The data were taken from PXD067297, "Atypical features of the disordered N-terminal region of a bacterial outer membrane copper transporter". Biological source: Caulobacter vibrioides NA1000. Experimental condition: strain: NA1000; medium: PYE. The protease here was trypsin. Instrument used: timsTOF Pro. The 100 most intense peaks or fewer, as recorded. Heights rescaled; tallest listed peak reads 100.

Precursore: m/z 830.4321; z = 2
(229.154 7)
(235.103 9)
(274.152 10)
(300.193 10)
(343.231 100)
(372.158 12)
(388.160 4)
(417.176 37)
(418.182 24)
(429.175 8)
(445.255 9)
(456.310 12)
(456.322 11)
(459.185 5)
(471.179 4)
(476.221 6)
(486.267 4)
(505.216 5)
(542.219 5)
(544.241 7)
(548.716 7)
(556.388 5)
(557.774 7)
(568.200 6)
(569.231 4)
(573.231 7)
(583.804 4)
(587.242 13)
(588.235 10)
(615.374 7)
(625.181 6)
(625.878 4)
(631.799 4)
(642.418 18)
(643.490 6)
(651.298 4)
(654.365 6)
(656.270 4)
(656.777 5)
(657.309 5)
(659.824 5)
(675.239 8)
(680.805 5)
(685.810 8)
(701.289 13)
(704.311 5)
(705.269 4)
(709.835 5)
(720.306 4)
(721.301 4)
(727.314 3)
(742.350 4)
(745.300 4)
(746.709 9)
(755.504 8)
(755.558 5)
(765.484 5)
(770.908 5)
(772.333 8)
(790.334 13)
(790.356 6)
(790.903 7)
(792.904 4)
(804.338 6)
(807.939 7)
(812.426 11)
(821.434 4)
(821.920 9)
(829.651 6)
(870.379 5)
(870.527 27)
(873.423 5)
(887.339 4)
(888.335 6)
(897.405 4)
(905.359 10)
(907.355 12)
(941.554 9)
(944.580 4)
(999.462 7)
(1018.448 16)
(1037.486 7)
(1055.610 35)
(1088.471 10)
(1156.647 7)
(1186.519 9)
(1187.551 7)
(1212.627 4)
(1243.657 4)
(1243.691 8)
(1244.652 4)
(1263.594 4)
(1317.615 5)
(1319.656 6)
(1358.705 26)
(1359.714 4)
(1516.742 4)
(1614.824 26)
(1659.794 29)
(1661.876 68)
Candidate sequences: {"[Carbamidomethyl]-PFDSTNADLSVIPVK": "85%"}
Formula: C74H118N18O25 | Monoisotopic mass: 1658.8516 Da | Precursor error: -1.1 ppm | Share of listed intensity explained: 45% | Cleavages seen: 10 of 14 | Protein: Bacterial ceramide synthase (bcerS, A0A0H3C8X0) | Residues: 2-16 | Protein's organism: Caulobacter vibrioides | Precursor neutral mass: 1658.850 Da
What each peak is:
* 343.23 = y3
* 456.32 = y4
* 642.42 = y6
* 755.50 = y7
* 870.53 = y8
* 941.55 = y9
* 1055.61 = y10
* 1156.65 = y11
* 1243.69 = y12
* 1358.71 = y13
* 417.18 = b3
* 790.33 = b7
* 905.36 = b8
* 1018.45 = b9
* 1317.62 = b12
* 229.15 = y2-NH3
* 587.24 = b5-H2O
* 701.29 = b6-H2O
* 772.33 = b7-H2O
* 887.34 = b8-H2O
* 888.34 = b8-NH3
* 1088.47 = b10-NH3
* 1186.52 = b11-H2O
* 274.15 = a2
* 821.43 = parent-H2O++
* 821.92 = parent-NH3++
* 300.19 = int LSV
* 1359.71 = y13 isotope